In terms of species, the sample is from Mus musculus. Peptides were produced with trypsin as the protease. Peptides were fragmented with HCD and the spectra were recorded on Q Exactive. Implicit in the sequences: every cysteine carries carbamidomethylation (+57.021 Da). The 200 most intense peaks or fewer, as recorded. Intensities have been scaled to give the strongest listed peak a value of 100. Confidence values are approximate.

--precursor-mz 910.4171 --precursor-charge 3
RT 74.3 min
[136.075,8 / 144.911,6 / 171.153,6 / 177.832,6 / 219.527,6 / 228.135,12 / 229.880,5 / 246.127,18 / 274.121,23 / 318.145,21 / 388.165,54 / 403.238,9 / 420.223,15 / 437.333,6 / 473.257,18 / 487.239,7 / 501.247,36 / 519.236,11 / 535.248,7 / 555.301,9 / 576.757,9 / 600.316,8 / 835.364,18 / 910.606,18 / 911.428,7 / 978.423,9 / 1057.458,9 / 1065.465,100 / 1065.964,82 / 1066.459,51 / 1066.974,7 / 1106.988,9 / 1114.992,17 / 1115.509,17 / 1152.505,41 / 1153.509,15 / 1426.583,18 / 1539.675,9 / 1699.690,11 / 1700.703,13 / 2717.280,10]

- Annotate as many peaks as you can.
  420.22 (y4); 535.25 (y5 +D); 835.36 (y7 +HY); 1152.51 (y10 +PGY); 576.76 (y10^2+); 1426.58 (y12 +CN); 1539.68 (y13 +L); 1699.69 (y14 +C); 1065.47 (y18^2+); 1114.99 (y19^2+ +V); 274.12 (b2 +CL); 388.17 (b3 +N); 501.25 (b4 +I); 600.32 (b5 +V); 246.13 (a2); 473.26 (a4); 228.14 (internal LN); 318.15 (internal PGY); 136.08 (imm Y); 1065.96 (y18^2+ 13C); 1066.46 (y18^2+ 13C2); 1153.51 (y10 13C); 1700.70 (y14 13C)

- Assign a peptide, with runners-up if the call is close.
  CLNIVPGYICLCNPGYHYDASSR
Confidence: confident, 99%
Other contenders: none close

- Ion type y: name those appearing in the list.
  y4, y5, y7, y10, y12, y13, y14, y18 and y19.